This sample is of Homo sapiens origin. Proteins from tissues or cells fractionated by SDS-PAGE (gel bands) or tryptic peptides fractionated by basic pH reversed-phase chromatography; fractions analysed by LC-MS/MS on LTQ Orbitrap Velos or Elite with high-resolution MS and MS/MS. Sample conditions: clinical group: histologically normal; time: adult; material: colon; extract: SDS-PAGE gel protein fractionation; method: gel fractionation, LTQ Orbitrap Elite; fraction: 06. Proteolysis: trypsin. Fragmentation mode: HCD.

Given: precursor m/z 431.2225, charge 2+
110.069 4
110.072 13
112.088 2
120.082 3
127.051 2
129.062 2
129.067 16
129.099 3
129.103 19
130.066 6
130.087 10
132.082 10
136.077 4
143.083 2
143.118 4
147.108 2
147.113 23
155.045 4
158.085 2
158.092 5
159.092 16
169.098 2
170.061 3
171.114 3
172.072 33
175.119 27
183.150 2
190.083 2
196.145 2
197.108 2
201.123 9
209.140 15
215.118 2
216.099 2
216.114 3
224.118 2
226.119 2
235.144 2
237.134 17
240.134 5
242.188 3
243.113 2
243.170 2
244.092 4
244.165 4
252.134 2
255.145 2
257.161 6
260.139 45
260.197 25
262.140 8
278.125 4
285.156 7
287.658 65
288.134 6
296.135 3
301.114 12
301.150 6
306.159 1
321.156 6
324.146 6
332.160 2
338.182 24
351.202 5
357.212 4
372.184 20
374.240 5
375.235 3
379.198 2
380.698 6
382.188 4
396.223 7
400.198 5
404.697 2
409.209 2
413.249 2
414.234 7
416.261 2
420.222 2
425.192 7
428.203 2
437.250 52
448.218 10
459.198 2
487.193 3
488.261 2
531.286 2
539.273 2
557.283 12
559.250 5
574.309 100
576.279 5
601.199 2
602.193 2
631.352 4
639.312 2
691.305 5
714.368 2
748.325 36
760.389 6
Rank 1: TWHVYR, probability 0.98
Modifications: none
Elemental formula: C41H56N12O9
Theoretical neutral mass: 860.4293 Da
Precursor error: +1.3 ppm
Bonds covered: 5 of 5
Protein match: Laminin subunit beta-2 (LAMB2, P55268)
Observed mass: 860.430 Da
Ion assignments:
110.072  imm H
112.088  imm R-NH3
136.077  imm Y
158.092  y1-NH3+
159.092  imm W
175.119  y1+
209.140  internal HV-CO
237.134  internal HV
260.139  a2+
287.658  y4++
288.134  b2+
321.156  y2-NH3+
324.146  internal WH
338.182  y2+
372.184  y5-NH3++
380.698  y5++
400.198  internal HVY
420.222  y3-NH3+
425.192  b3+
437.250  y3+
557.283  y4-NH3+
574.309  y4+
760.389  y5+